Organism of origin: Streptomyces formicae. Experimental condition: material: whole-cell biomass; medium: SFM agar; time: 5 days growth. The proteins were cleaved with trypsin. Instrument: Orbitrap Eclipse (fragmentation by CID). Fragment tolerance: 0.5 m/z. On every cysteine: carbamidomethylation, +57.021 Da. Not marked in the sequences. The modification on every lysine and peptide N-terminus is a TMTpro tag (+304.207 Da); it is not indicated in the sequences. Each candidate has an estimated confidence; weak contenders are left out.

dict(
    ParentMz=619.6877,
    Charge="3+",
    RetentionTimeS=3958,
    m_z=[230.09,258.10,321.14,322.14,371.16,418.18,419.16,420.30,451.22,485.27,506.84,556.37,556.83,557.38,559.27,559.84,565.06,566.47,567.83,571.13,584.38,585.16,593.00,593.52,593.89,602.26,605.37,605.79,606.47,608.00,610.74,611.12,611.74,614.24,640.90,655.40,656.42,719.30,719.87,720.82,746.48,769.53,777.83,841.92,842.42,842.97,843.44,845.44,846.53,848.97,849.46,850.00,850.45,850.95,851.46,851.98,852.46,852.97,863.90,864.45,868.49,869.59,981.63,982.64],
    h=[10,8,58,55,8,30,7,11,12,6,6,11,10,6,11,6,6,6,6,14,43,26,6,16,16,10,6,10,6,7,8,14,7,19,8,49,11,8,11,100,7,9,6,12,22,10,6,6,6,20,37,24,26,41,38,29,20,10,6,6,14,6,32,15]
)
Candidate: DRPLIIVVNDNER
Probability: 95%
Modified residues: only the fixed ones; Error: -1.5 ppm; Intensity explained: 28%; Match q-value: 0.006; Source protein: 1-deoxy-D-xylulose-5-phosphate synthase (dxs, A0A291QKB6); Position in protein: 164-176; Observed mass: 1856.041 Da; Order taken from the database: R2-P3, N9-D10, N11-E12
Fragment matches: y3+ at 418.18, y3+ iso1 at 419.16, b1+ at 420.30, b6++ at 506.84, b7++ at 556.37, b2-NH3+ at 559.27, y10++ at 593.00, b8++ at 605.79, b3-H2O+ at 655.40, b3-H2O+ iso1 at 656.42, y12++ at 719.87, b10++ at 720.82, y6+ at 746.48, b12++ at 842.42, y7+ at 845.44